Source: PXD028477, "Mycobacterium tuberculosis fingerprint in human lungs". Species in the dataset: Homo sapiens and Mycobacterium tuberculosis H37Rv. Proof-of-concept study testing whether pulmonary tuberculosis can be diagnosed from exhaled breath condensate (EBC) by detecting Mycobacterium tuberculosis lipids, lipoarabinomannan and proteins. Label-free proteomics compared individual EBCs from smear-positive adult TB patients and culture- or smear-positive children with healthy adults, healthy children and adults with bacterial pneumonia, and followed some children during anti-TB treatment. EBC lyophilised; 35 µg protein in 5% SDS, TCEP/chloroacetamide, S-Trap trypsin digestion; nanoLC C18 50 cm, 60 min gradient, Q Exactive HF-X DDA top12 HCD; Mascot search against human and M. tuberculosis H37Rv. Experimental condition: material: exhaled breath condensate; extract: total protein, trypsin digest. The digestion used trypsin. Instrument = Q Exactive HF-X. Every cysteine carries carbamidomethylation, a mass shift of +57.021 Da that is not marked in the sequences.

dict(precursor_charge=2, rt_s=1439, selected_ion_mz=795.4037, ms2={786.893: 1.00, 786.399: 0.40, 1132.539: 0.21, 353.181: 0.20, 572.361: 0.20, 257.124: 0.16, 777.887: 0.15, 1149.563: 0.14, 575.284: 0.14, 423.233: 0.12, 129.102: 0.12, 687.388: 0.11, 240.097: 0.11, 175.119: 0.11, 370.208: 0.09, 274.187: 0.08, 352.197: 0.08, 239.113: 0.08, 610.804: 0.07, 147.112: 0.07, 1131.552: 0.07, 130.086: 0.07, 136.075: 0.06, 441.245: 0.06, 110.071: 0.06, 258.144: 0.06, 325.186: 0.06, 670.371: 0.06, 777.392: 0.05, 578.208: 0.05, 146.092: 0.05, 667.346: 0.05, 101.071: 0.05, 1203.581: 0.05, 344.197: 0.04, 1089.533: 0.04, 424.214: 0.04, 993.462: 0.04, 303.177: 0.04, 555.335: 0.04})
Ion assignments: 175.12 [y1] | 303.18 [y2] | 572.36 [y4] | 687.39 [y5] | 1149.56 [y9] | 575.28 [y9^2+] | 610.80 [y10^2+] | 667.35 [y11^2+] | 257.12 [b2] | 370.21 [b3] | 441.25 [b4] | 555.34 [y4-NH3] | 1132.54 [y9-NH3] | 1203.58 [y10-NH3] | 239.11 [b2-H2O] | 240.10 [b2-NH3] | 352.20 [b3-H2O] | 353.18 [b3-NH3] | 423.23 [b4-H2O] | 424.21 [b4-NH3] | 101.07 [a1] | 786.40 [precursor-H2O^2+] | 786.89 [precursor-NH3^2+] | 578.21 [internal PYSDD] | 136.08 [imm(Y)]
Interpretation: QQLAPYSDDLRQR (prob. 0.99)
Formula: C67H108N22O23
Calculated monoisotopic mass: 1588.7958 Da
Error: -1.8 ppm
Matched intensity: 78%
Bonds covered: 7 of 12
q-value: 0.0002
Species: Bos taurus
Precursor neutral mass: 1588.793 Da
Residues the ladder does not order: P5-D8, L10-R11